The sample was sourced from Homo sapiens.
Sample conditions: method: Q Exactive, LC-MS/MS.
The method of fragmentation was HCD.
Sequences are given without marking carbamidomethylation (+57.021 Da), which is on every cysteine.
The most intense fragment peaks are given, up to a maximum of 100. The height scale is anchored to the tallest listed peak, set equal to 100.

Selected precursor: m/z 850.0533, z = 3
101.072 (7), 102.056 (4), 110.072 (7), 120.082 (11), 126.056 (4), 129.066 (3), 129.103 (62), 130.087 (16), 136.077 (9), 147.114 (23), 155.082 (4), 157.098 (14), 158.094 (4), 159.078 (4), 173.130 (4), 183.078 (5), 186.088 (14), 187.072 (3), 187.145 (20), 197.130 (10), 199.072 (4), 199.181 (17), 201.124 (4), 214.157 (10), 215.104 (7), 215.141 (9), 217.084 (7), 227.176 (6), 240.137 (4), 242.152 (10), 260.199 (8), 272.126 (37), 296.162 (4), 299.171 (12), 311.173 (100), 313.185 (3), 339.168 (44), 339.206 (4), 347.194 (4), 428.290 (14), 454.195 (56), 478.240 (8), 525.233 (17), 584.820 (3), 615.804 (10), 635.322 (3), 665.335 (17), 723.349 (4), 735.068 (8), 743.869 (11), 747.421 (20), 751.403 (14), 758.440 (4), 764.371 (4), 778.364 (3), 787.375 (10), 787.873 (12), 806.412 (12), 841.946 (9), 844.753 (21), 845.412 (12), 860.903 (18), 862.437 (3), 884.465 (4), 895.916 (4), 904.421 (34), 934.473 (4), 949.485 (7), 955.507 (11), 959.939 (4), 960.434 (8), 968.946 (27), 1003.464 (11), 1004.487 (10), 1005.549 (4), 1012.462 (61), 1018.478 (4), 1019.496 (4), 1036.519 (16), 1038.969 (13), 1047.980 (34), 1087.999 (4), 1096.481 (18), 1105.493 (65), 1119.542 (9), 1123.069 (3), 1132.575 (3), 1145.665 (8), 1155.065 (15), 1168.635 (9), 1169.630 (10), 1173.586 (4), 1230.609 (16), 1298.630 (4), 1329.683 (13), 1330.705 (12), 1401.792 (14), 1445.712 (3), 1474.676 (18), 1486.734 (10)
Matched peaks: 147.114 (y1 +K), 260.199 (y2 +L), 747.421 (y6), 949.485 (y8 +SD), 1036.519 (y9 +S), 1173.586 (y10 +H), 1230.609 (y11 +G), 615.804 (y11 2+), 1329.683 (y12 +V), 665.335 (y12 2+), 787.375 (y14 2+ +ED), 860.903 (y15 2+ +F), 904.421 (y16 2+ +S), 968.946 (y17 2+ +E), 1012.462 (y18 2+ +S), 1047.980 (y19 2+ +A), 1105.493 (y20 2+ +D), 183.078 (b2 +[Gln->pyro-Glu]-QA), 339.168 (b4 +GV), 454.195 (b5 +D), 525.233 (b6 +A), 129.103 (y1-H2O), 130.087 (y1-NH3), 1019.496 (y9-NH3), 778.364 (y14-H2O 2+), 895.916 (y16-NH3 2+), 959.939 (y17-H2O 2+), 960.434 (y17-NH3 2+), 1003.464 (y18-H2O 2+), 1038.969 (y19-H2O 2+), 1096.481 (y20-H2O 2+), 155.082 (a2), 311.173 (a4), 129.066 (internal AG), 157.098 (internal GV), 159.078 (internal AS), 187.072 (internal DA), 199.072 (internal SE-H2O), 215.104 (internal VD), 217.084 (internal SE), 272.126 (internal GVD), 101.072 (imm. Q), 102.056 (imm. E), 110.072 (imm. H), 120.082 (imm. F), 787.873 (y14 2+ isotope)
Interpretation: [Gln->pyro-Glu]-QAGVDASESFEDVGHSSDAREMLK [99%]
Modified residues: cyclisation to pyroglutamate on the N-terminus
Formula: C105H162N30O42S
Calculated mass: 2547.1184 Da
Bonds covered: 16 of 23
Source protein: Cytochrome b5 type B (CYB5B, O43169)
Location: 69-92
Measured neutral mass: 2547.138 Da
Stretches of unproven order: Q1-A2, G3-V4, E11-D12, S17-D18, A19-M22